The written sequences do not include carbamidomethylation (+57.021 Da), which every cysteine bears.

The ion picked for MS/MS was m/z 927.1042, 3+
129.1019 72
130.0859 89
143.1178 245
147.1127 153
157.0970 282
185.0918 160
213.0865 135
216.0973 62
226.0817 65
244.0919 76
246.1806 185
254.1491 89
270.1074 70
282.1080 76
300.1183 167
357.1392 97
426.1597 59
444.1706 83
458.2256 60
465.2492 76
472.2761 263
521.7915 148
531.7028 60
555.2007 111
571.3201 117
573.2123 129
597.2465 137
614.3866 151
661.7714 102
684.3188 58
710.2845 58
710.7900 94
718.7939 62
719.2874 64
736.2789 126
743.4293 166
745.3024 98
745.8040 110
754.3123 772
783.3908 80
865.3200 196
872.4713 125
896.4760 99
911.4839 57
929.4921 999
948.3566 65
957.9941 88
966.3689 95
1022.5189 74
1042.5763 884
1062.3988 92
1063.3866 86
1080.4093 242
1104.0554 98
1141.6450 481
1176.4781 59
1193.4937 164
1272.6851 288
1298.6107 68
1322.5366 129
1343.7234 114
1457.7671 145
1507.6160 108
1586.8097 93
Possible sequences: {"PSDGSEYETNLENAMVIGEEK[Methyl]PEVK": 0.50, "SPDGSEYETNLENAMVIGEEK[Methyl]PEVK": 0.25}
The order of two neighbouring residues is in doubt.
Measured neutral mass: 2778.291 Da
Peak annotations (first sequence):
* 147.11 = y1
* 246.18 = y2
* 472.28 = y4
* 614.39 = y5
* 743.43 = y6
* 872.47 = y7
* 929.49 = y8
* 465.25 = y8 2+
* 1042.58 = y9
* 521.79 = y9 2+
* 1141.65 = y10
* 571.32 = y10 2+
* 1272.69 = y11
* 1343.72 = y12
* 1457.77 = y13
* 1586.81 = y14
* 957.99 = y17 2+
* 1022.52 = y18 2+
* 1104.06 = y19 2+
* 185.09 = b2
* 300.12 = b3
* 357.14 = b4
* 444.17 = b5
* 573.21 = b6
* 736.28 = b7
* 865.32 = b8
* 966.37 = b9
* 1080.41 = b10
* 1193.49 = b11
* 1322.54 = b12
* 1507.62 = b14
* 129.10 = y1-H2O
* 130.09 = y1-NH3
* 911.48 = y8-H2O
* 282.11 = b3-H2O
* 426.16 = b5-H2O
* 555.20 = b6-H2O
* 948.36 = b9-H2O
* 1062.40 = b10-H2O
* 1063.39 = b10-NH3
* 1176.48 = b11-NH3
* 157.10 = a2
* 216.10 = int TN
* 226.08 = int EN-H2O
* 244.09 = int EN
* 458.23 = int ETNL

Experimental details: Recorded for this sample: organism: Metallosphaera javensis; material: whole cells; treatment: none (host monoculture). Proteins were subjected to digestion with trypsin. For these measurements the instrument was Orbitrap Exploris 480 and fragmentation was done by HCD.